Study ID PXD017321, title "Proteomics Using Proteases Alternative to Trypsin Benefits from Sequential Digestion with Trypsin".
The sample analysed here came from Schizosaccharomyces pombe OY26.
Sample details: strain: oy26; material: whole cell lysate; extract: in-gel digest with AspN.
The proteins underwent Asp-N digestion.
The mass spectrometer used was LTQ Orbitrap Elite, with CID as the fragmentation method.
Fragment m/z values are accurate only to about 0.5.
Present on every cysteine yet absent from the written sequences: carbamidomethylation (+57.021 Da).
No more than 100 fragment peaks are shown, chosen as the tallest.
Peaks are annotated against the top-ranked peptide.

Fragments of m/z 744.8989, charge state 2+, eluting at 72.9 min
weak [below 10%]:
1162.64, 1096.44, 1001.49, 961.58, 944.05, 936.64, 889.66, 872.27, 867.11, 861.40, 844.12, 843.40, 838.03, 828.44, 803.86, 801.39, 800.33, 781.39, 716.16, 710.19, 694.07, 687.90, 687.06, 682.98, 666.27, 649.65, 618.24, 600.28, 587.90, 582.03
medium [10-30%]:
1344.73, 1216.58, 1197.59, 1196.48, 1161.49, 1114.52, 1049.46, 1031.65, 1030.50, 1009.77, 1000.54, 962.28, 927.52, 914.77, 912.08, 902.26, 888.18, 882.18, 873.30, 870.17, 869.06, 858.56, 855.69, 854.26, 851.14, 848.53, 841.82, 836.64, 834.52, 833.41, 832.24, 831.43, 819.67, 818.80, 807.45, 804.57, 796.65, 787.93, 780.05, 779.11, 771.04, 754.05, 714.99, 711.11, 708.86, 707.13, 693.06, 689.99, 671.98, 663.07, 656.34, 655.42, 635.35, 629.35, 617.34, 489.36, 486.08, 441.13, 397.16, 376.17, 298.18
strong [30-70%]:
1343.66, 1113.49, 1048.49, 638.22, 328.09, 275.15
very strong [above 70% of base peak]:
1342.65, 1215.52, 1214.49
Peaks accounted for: y2 (275.15); y3 (376.17); y4 (489.36); y5 (617.34); y7 (833.41); y8 (961.58); y9 (1048.49); y10 (1161.49); b3 (328.09); b4 (441.13); b6 (656.34); b10 (1113.49); b11 (1214.49); b12 (1342.65); y5-17 (600.28); y9-18 (1030.50); b10-17 (1096.44); y11(2+) or b6-18 (638.22); y9+i (1049.46); b10+i (1114.52); y10+i (1162.64); b11+i (1215.52); b12+i (1343.66)
First choice: DVLISQSEQLTKQ
Reliability: 99%
Competing matches: n/a
PTMs: none | Monoisotopic mass: 1487.7831 Da | Precursor error: +0.1 ppm | Intensity explained: 45% | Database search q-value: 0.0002 | From protein: V-type proton ATPase subunit C (vma5, Q9HDW6) | Location: 54-66 | Species: Schizosaccharomyces pombe | Residues whose order the peaks leave open: D1-L3, S7-E8